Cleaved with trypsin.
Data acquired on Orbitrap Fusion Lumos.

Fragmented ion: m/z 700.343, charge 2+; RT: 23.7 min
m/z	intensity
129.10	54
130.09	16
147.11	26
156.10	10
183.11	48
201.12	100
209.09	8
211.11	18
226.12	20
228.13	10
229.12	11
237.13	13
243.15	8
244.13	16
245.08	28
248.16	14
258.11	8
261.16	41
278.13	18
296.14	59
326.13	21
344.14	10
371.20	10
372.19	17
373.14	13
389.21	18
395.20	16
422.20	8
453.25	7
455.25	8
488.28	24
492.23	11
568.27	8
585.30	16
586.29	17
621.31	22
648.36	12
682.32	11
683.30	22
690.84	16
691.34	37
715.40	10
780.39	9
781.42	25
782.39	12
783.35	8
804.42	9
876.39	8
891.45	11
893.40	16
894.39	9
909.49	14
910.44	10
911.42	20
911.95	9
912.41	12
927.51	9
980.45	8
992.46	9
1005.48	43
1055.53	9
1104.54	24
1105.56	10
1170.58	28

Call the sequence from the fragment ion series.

Precursor at m/z 700.343 and 2+, hence neutral mass 1398.671 Da.

y series, read from the C-terminus, starting from water plus a proton (19.018):
y1 147.11: +128.09 = K
y2 248.16: +101.05 = T
y4 492.23: +244.07 = a gap consistent with D + E, or M(+15.99) + P
y6 691.34: +199.11 = a gap consistent with A + Q
y7 804.42: +113.08 = L/I
y8 891.45: +87.03 = S
y9 1005.48: +114.03 = N
Step from the last y ion to MH+: 394.20 = an open gap

We read the b series from the N-terminus, starting from a proton (1.007):
b? 296.14: +295.13 = an open gap
b? 395.20: +99.06 = V
b? 780.39: +385.19 = an open gap

Across the two ladders, b 780.39 to the complement of y 691.34: 71.04 = A
Across the two ladders, b 780.39 to the complement of y 492.23: 128.07 = Q

What the steps support is <295.13>VNSLAQ<244.07>TK; they leave the rest open. Any L could be I.

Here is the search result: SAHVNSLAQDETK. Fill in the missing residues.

295.13: SAH, 295.128 by calculation
244.07: DE, 244.070 by calculation
Its calculated mass is 1398.674 Da, and the precursor gives 1398.671.

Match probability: 99%
Peak assignments:
mz,ion
129.10,y1-H2O
130.09,y1-NH3
147.11,y1
248.16,y2
278.13,b3-H2O
296.14,b3
373.14,int QDE
395.20,b4
492.23,y4
621.31,y11^2
691.34,y6
780.39,b8
804.42,y7
891.45,y8
1005.48,y9